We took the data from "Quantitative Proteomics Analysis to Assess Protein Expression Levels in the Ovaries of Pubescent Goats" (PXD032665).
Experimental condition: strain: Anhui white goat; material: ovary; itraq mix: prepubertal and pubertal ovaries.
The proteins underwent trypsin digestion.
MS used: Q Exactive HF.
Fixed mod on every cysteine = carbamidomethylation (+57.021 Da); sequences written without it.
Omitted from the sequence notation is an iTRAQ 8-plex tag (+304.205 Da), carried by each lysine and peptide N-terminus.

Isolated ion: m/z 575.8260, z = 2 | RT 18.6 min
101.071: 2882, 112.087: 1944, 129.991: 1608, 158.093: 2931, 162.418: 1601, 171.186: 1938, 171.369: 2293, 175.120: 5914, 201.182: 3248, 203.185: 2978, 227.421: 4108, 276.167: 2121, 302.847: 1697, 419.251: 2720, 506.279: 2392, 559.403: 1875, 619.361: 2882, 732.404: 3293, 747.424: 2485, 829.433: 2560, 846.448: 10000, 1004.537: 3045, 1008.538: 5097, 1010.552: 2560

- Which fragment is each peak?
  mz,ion
175.120,y1
276.167,y2
732.404,y6
419.251,b1
506.279,b2
619.361,b3
747.424,b4
158.093,y1-17
101.071,imm(Q)
112.087,imm(R-17)

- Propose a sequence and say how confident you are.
  * NSLQQTR 0.98